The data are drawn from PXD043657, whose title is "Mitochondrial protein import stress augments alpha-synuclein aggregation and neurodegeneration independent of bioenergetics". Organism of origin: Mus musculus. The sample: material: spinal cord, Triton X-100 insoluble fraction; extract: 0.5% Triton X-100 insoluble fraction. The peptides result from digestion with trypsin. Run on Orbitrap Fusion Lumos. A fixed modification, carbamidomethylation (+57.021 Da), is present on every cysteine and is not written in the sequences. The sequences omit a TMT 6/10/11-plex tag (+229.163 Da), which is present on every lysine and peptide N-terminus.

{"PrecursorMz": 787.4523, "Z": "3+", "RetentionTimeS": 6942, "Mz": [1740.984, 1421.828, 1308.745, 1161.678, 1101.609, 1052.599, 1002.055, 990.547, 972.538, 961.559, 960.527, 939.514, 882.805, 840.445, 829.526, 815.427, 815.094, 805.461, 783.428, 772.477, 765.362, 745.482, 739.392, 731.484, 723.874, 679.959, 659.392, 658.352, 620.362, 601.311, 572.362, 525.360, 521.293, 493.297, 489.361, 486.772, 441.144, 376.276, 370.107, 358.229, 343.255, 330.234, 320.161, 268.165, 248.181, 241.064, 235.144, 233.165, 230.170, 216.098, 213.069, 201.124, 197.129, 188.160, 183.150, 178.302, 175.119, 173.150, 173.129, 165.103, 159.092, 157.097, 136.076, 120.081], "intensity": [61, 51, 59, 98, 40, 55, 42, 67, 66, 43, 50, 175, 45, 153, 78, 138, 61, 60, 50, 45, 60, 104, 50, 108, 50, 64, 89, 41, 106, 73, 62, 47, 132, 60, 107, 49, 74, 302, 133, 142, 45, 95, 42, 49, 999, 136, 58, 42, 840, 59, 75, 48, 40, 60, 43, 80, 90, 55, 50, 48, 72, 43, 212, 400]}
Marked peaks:
- 230.17: tag ion
- 120.08: imm. F
- 376.28: y(1)
- 136.08: imm. Y
- 939.51: b(6)
- 840.45: b(5)
- 358.23: b(1)
- 521.29: b(2)
- 620.36: b(3)
- 1161.68: y(8)
- 330.23: a(1)
- 1740.98: y(13)
- 493.30: a(2)
- 1308.75: y(9)
- 1052.60: b(7)
- 1421.83: y(10)
- 783.43: b(4)
- 961.56: y(6)
- 320.16: int(VYG)
- 1002.06: y(15)++
Candidates, best first:
  QYVYGVLFSLAETQRK, 99%
Mods: only the fixed ones
Backbone bonds with an ion: 10 of 15
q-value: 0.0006
From protein: Constitutive coactivator of PPAR-gamma-like protein 2 (Fam120c, Q8C3F2)
Taxon: Mus musculus
Residues whose order the peaks leave open: S9-L10, A11-R15
Probable co-eluting peptide: AGTLSITEFADM(+15.99)LSGNAGGFR [z=3] - y(1) 175.12, b(4) 572.36, b(5) 659.39, y(8) 765.36, b(6) 772.48